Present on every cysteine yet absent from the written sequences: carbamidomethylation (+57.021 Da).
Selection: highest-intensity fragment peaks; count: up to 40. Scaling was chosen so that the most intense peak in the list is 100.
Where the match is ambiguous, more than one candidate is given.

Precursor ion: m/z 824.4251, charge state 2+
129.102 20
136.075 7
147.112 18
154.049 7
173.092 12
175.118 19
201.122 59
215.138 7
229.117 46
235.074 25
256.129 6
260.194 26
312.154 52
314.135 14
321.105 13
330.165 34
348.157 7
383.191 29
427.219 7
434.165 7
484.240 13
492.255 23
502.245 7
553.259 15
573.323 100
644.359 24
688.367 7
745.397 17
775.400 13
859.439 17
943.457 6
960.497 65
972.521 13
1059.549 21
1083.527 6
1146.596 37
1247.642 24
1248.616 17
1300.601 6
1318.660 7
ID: DLTATSVTNTAPTDIK
Match confidence: 0.99
Precursor mass error: -0.4 ppm; Explained intensity: 78%; Bond coverage: 12 of 15; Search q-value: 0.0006
Explained peaks: 573.323 y5, 960.497 y9, 201.122 a2, 312.154 b3-H2O, 229.117 b2, 1146.596 y11, 330.165 b3, 383.191 b4-H2O, 260.194 y2, 644.359 y6, 1247.642 y12, 1059.549 y10, 129.102 y1-H2O, 147.112 y1, 859.439 y8, 745.397 y7, 314.135 internal PTD, 484.240 b5-H2O, 173.092 internal TA, 1318.660 y13, 502.245 b5, 427.219 internal PTDI, 215.138 internal LT, 943.457 y9-NH3

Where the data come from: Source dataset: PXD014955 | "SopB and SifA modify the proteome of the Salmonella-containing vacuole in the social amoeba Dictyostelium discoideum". The study's record names Dictyostelium discoideum and Salmonella enterica subsp. enterica serovar Typhimurium str. 14028S. The sample: fraction: gel slice 4. Proteolysis: trypsin. Tandem mass spectra were obtained on Q Exactive by means of HCD fragmentation.